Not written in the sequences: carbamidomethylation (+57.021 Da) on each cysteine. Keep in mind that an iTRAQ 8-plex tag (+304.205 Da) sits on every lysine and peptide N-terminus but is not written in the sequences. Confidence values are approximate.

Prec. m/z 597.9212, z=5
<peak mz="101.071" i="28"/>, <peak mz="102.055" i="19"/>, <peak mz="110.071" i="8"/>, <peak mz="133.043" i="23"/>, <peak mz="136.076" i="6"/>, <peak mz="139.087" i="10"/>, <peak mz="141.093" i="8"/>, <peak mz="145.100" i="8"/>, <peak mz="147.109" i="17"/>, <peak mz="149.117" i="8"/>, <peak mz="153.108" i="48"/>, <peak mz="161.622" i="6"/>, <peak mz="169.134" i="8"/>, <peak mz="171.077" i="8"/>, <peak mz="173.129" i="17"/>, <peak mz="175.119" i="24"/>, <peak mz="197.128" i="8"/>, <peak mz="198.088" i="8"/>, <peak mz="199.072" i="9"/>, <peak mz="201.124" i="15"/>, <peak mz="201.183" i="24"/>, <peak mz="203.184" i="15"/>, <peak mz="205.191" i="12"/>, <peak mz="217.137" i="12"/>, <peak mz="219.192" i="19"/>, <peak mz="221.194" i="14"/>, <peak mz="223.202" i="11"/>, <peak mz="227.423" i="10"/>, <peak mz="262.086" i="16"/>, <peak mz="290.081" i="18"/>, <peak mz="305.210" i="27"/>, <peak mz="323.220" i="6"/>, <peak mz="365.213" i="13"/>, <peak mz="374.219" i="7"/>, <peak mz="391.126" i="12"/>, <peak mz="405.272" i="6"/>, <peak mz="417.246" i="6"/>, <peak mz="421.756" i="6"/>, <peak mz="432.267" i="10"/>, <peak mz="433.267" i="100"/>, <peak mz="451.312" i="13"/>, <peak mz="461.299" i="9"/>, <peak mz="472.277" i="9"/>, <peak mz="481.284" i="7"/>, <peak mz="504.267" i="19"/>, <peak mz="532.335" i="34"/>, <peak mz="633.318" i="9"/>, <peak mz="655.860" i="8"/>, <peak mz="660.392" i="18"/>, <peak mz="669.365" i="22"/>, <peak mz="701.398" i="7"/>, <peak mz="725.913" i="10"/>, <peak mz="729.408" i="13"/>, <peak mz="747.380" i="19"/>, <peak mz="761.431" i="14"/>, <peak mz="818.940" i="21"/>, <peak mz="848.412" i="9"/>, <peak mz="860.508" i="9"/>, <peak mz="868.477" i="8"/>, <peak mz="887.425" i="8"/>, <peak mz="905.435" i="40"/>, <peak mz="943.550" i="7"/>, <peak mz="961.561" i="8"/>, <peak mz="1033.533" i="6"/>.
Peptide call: QVQSLTCEVDALKGTNESLER
Match confidence: 0.99
Formula: C111[13C]14H213N35[15N]2O44S
Calculated monoisotopic mass: 2984.5698 Da
Cleavages seen: 15 of 20
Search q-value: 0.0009
Species: Capra hircus
Measured neutral mass: 2984.570 Da
Peak assignments: 101.071 [imm Q], 102.055 [imm E], 133.043 [imm C(cam)], 175.119 [y1], 305.210 [tag ion], 391.126 [int. TCE], 405.272 [a1], 417.246 [y3], 433.267 [b1], 532.335 [b2], 633.318 [y5], 660.392 [b3], 669.365 [y9^2+], 725.913 [y10^2+], 729.408 [b4-H2O], 761.431 [y11^2+], 818.940 [y12^2+], 848.412 [y7], 860.508 [b5], 868.477 [y13^2+], 887.425 [y8-H2O], 905.435 [y8], 943.550 [b6-H2O], 961.561 [b6]

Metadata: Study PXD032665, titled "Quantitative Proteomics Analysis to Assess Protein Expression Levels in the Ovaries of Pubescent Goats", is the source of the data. Sample species: Capra hircus. Ovarian proteins extracted, trypsin digested, iTRAQ labelled and pooled; Easy-nLC 1200 C18 nano-LC (60 min gradient) coupled to Orbitrap Exploris 480, nano-ESI positive, data-dependent acquisition with HCD. Recorded for this sample: strain: Anhui white goat; material: ovary; itraq mix: prepubertal and pubertal ovaries. Proteins were subjected to digestion with trypsin.